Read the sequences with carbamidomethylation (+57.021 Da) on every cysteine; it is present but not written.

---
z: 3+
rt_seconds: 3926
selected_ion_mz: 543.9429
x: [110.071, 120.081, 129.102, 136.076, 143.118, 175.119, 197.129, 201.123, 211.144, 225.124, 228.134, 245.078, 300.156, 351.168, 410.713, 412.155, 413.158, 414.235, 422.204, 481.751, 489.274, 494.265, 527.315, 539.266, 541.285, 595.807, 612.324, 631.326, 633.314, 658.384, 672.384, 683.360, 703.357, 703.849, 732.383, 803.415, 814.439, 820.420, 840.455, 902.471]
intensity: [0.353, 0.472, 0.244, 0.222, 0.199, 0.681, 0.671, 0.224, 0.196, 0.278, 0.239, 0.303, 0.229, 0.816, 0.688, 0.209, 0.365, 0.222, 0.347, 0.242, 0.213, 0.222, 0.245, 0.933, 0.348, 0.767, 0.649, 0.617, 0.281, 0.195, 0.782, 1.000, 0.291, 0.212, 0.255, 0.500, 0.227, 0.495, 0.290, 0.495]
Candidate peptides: {"(pyro)-QIGSALDAAHAAGATHR": "firm, 99%"}
Modified residues: cyclisation to pyroglutamate on the N-terminus
Formula: C68H108N24O23
Theoretical neutral mass: 1628.8019 Da
Precursor error: +3.0 ppm
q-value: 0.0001
Protein: Serine/threonine-protein kinase PknE (pknE, P9WI77)
Location: 122-138
Protein's organism: Mycobacterium tuberculosis
Observed mass: 1628.807 Da
Order not shown by the fragments: Q1-I2, G3-S4, G13-H16
Assignments:
| m/z | ion |
|---|---|
| 110.071 | immonium H |
| 175.119 | y1 |
| 197.129 | a2 |
| 225.124 | b2 |
| 300.156 | internal ALD |
| 351.168 | b4-H2O |
| 410.713 | y8^2 |
| 422.204 | b5-H2O |
| 481.751 | y10^2 |
| 539.266 | y11^2 |
| 541.285 | y5 |
| 595.807 | y12^2 |
| 612.324 | y6 |
| 631.326 | y13^2 |
| 683.360 | y7 |
| 703.357 | y15^2 |
| 820.420 | y8 |

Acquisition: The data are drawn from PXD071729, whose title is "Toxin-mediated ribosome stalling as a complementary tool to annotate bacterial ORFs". The biological material was derived from Mycobacterium tuberculosis H37Rv. Cleaved with trypsin. Instrument of acquisition: Orbitrap Eclipse.